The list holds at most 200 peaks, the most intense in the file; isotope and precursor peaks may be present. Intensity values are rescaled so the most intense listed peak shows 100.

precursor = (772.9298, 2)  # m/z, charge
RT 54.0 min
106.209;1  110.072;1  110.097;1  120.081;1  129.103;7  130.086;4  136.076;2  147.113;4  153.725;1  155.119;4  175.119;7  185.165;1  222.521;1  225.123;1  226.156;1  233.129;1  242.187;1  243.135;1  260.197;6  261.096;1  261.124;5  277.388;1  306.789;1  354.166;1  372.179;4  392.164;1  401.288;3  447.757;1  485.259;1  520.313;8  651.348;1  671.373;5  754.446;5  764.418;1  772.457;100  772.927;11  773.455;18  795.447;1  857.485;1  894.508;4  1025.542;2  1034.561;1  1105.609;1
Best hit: [+26.0157]-KAVDAGLNVMPYIK (tentative, 45%)
Precursor neutral mass: 1543.845 Da
Fragment ions: 129.103 y1-H2O, 130.086 y1-NH3, 136.076 immonium Y, 147.113 y1, 155.119 b1, 226.156 b2, 233.129 int. PY-CO, 242.187 y2-H2O, 260.197 y2, 261.124 int. PY, 392.164 int. MPY, 447.757 b9++, 520.313 y4, 651.348 y5, 764.418 precursor-NH3++, 772.927 precursor++, 795.447 b8, 894.508 b9, 1025.542 b10, 1034.561 y9, 1105.609 y10

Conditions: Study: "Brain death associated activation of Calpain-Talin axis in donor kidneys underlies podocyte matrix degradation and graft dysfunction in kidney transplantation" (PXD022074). The sample material stems from Homo sapiens. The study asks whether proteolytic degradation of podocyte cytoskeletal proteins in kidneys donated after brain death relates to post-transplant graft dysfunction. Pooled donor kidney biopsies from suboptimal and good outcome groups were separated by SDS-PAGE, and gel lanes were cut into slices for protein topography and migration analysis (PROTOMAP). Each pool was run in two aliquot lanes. Sample conditions: run type: fraction series; material: kidney cortex biopsy, pooled; fraction: gel slice 08. Peptides were generated by digestion with trypsin. Spectra from Q Exactive HF.